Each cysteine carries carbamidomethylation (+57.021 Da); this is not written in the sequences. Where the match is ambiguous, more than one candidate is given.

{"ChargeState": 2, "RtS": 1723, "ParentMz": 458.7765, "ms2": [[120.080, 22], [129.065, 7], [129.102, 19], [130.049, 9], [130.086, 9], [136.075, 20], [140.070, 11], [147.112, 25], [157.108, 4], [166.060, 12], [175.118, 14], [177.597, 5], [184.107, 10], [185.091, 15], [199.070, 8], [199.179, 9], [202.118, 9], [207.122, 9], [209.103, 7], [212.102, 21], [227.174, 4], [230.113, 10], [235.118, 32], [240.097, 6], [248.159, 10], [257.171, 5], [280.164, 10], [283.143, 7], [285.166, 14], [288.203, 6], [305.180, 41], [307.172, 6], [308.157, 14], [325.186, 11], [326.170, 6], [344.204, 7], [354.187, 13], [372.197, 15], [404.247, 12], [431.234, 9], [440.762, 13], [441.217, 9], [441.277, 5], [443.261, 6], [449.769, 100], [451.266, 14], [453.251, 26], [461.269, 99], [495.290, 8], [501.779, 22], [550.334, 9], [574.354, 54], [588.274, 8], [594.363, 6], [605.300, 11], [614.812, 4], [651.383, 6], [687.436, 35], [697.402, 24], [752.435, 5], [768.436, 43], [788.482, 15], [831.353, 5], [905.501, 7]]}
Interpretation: QTLLGVGTK (confidence 99%)
PTMs: none
Monoisotopic mass: 915.5389 Da
Precursor mass error: -0.5 ppm
Intensity explained: 51%
Backbone bonds with an ion: 8 of 8
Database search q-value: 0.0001
Protein match: proline--tRNA ligase (pars-1, Q22620)
Species: Caenorhabditis elegans
Precursor neutral mass: 915.538 Da
Residues whose order the peaks leave open: none
Ion assignments: {"129.102": "y1-H2O", "130.086": "y1-NH3", "147.112": "y1", "199.179": "int(LL-CO)", "202.118": "a2", "212.102": "b2-H2O", "227.174": "int(LL)", "230.113": "b2", "248.159": "y2", "305.180": "y3", "325.186": "b3-H2O", "326.170": "b3-NH3", "404.247": "y4", "443.261": "y5-H2O", "449.769": "parent-H2O²⁺", "461.269": "y5", "495.290": "b5-H2O", "574.354": "y6", "594.363": "b6-H2O", "651.383": "b7-H2O", "687.436": "y7", "788.482": "y8"}

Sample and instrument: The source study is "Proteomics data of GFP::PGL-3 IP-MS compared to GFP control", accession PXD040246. This sample is of Caenorhabditis elegans origin. Recorded for this sample: material: embryos; treatment: heat stress (26 °C); extract: GFP-Trap immunoprecipitation. The protease here was trypsin. Tandem mass spectra were obtained on Orbitrap Exploris 480 by means of HCD fragmentation.